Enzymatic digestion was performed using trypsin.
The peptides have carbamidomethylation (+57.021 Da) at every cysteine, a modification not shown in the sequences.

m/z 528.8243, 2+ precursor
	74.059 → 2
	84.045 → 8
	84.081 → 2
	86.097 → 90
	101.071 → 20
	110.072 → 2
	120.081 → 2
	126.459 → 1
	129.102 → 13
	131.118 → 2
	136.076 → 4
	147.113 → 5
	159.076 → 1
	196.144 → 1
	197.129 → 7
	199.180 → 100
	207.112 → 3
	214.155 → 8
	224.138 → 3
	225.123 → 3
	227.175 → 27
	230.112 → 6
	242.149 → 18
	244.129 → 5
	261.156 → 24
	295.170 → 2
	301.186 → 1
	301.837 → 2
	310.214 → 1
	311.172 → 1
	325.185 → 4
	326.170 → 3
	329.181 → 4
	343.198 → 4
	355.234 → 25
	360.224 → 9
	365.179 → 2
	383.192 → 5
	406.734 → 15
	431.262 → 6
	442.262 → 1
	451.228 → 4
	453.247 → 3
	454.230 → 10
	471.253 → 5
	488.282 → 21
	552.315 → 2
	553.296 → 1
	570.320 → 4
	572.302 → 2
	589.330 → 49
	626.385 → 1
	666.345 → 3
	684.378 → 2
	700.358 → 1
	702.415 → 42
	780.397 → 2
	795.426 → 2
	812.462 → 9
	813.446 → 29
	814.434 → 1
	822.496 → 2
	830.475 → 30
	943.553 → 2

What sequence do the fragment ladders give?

The precursor has m/z 528.8243 and charge 2+, which gives a neutral mass of 1055.634 Da.

For the y series, read from the C-terminus and start from water plus a proton (19.018):
y1 147.113: +128.095 = K
y2 261.156: +114.043 = N
y3 360.224: +99.068 = V
y4 431.262: +71.038 = A
y5 488.282: +57.020 = G
y6 589.330: +101.048 = T
y7 702.415: +113.085 = L/I
y8 830.475: +128.060 = Q
y9 943.553: +113.078 = L/I
What remains between the final y ion and the whole peptide (MH+)? 113.09 = L/I

Stepping through the b ions from the N-terminus, beginning from a proton (1.007):
b2 227.175: +226.168 = a mass that would fit L/I + L/I
b3 355.234: +128.059 = Q
b(n) 626.385: +271.151 = an unassigned stretch

Sequence matched: IIQITGAVNK (theoretical mass 1055.634 Da). Telling L from I takes more than these masses.

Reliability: 99%
Ion assignments: imm. T at 74.059, imm. Q-NH3 at 84.045, imm. K-NH3 at 84.081, imm. L/I at 86.097, imm. Q at 101.071, y1-H2O at 129.102, y1 at 147.113, internal TG at 159.076, a2 at 199.180, internal IQ-CO at 214.155, b2 at 227.175, internal TGA at 230.112, internal IQ at 242.149, y2-NH3 at 244.129, y2 at 261.156, y6^2+ at 295.170, internal TGAV at 329.181, y3-NH3 at 343.198, b3 at 355.234, y3 at 360.224, y8-H2O^2+ at 406.734, y4 at 431.262, y5-NH3 at 471.253, y5 at 488.282, y6-NH3 at 572.302, y6 at 589.330, b6 at 626.385, y7 at 702.415, y8-H2O at 812.462, y8-NH3 at 813.446, y8 at 830.475, y9 at 943.553